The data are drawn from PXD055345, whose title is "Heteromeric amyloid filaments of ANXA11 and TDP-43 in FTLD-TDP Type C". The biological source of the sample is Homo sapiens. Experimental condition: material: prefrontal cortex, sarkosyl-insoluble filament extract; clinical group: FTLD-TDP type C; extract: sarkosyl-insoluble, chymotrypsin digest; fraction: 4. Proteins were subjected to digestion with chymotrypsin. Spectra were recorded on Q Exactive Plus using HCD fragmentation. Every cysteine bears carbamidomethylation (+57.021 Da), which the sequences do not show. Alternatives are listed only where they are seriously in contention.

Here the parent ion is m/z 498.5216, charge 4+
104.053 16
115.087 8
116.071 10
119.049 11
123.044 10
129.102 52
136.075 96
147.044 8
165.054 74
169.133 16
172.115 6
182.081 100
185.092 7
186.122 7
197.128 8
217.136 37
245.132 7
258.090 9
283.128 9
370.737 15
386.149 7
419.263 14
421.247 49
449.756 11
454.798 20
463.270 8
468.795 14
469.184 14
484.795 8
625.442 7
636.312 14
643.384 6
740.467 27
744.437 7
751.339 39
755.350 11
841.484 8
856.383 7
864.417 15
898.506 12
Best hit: KVGKVIDPVTGKPCAGTTY
Match probability: 90%
Modifications: only the fixed ones | Precursor error: +0.8 ppm | Intensity explained: 36% | Bond coverage: 6 of 18 | Protein match: Small ribosomal subunit protein uS17m (MRPS17, Q9Y2R5) | Protein positions: 87-105 | Species: Homo sapiens | Order not fixed by the main ion series: K1-I6, T10-T17
Assignments: 182.08: y(1); 283.13: y(2); 625.44: b(6); 740.47: b(7); 370.74: b(7)++; 419.26: b(8)++; 468.80: b(9)++; 386.15: int(PCAG); 136.08: Imm-Y
Likely co-fragmented peptide: VGPTQNRIL, charge 2, m/z 499.29; its peaks: 643.38: y(5); 744.44: y(6); 841.48: y(7); 898.51: y(8)